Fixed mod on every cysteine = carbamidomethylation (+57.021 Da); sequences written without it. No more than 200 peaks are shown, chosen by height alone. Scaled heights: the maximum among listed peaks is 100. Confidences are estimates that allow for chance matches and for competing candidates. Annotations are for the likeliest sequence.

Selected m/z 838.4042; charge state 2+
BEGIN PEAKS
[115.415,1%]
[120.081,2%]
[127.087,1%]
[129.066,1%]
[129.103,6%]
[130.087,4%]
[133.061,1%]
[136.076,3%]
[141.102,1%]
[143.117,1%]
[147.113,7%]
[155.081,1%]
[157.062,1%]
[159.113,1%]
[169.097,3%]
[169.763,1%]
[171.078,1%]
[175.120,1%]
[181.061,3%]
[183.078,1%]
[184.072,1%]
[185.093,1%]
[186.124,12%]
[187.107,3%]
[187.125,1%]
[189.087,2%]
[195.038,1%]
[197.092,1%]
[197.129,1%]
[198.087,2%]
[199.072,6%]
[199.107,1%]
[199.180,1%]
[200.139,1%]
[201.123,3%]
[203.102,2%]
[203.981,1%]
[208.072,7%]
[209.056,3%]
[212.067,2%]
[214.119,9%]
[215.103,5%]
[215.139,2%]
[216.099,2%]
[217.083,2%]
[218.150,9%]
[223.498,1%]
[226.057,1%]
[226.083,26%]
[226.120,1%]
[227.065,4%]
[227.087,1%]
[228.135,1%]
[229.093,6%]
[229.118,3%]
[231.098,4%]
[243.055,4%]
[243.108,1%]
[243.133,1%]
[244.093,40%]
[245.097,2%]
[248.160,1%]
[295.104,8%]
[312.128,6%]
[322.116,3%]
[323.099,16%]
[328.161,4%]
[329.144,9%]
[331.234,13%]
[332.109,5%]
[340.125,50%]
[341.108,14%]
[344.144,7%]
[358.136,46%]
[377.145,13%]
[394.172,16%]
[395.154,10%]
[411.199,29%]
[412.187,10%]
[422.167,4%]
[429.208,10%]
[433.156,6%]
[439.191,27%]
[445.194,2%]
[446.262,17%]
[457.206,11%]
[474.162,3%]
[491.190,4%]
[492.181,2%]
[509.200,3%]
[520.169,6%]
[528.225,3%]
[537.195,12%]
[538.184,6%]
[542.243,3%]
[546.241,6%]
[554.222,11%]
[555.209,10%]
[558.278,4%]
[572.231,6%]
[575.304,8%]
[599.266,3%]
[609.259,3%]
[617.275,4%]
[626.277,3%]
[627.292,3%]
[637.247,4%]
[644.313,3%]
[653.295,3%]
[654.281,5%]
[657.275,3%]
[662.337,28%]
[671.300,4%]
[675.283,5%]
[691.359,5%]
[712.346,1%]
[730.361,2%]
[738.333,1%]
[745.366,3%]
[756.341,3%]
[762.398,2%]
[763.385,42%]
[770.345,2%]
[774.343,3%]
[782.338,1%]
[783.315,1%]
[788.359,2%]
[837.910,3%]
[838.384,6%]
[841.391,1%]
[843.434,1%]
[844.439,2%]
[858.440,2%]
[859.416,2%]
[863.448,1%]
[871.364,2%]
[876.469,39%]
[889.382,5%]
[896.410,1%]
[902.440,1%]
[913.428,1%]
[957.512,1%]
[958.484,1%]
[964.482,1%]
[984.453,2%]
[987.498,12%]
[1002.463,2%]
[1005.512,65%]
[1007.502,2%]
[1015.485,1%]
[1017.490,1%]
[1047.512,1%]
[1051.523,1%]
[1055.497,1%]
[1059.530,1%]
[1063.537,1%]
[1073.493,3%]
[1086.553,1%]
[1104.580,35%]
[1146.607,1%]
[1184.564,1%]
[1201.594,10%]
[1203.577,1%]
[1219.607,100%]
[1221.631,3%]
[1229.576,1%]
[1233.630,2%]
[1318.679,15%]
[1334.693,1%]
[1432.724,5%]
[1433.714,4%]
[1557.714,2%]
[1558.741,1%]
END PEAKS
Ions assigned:
- 147.113: y1
- 218.150: y2
- 331.234: y3
- 446.262: y4
- 575.304: y5
- 662.337: y6
- 763.385: y7
- 876.469: y8
- 1005.512: y9
- 1104.580: y10
- 1219.607: y11
- 1318.679: y12
- 1432.724: y13
- 244.093: b2
- 358.136: b3
- 457.206: b4
- 572.231: b5
- 671.300: b6
- 913.428: b8
- 129.103: y1-H2O
- 130.087: y1-NH3
- 200.139: y2-H2O
- 201.123: y2-NH3
- 558.278: y5-NH3
- 987.498: y9-H2O
- 1201.594: y11-H2O
- 226.083: b2-H2O
- 227.065: b2-NH3
- 340.125: b3-H2O
- 341.108: b3-NH3
- 439.191: b4-H2O
- 554.222: b5-H2O
- 555.209: b5-NH3
- 653.295: b6-H2O
- 654.281: b6-NH3
- 782.338: b7-H2O
- 783.315: b7-NH3
- 896.410: b8-NH3
- 216.099: a2
- 429.208: a4
- 171.078: internal TS-H2O
- 186.124: internal NV-CO
- 187.107: internal VD-CO
- 189.087: internal TS
- 197.129: internal LT-H2O
- 199.072: internal SE-H2O
- 214.119: internal NV
- 215.103: internal VD
- 215.139: internal LT
- 217.083: internal SE
- 229.093: internal NN
- 229.118: internal VE
- 243.133: internal EL
- 328.161: internal NNV
- 329.144: internal NVD
- 332.109: internal SED
- 344.144: internal DVE
- 433.156: internal TSED
- 445.194: internal SEDL
- 227.087: b2-H2O 13C
- 245.097: b2 13C
Suggested sequence: ENNVDVELTSEDLAK
Probability: 99%
Modifications: none
Elemental formula: C69H114N18O30
Monoisotopic mass: 1674.7948 Da
Precursor error: -0.6 ppm
Explained intensity: 71%
Cleavages seen: 13 of 14
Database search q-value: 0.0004
Precursor neutral mass: 1674.794 Da
Order not shown by the fragments: E1-N2

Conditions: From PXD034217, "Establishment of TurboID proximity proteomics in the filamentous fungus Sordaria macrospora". Organism(s): Sordaria macrospora. Experimental condition: material: mycelium; medium: Sordaria Westergaard's medium with 50 nM biotin and 40 mg/L arginine; time: 4 days growth; treatment: biotin boost 10 µM, 30 min; extract: biotin affinity purification (Strep-Tactin). Protease: trypsin. Measured on Q Exactive HF. These are deconvoluted peaks, so an ion of higher charge, the precursor included, can appear at its 1+ m/z.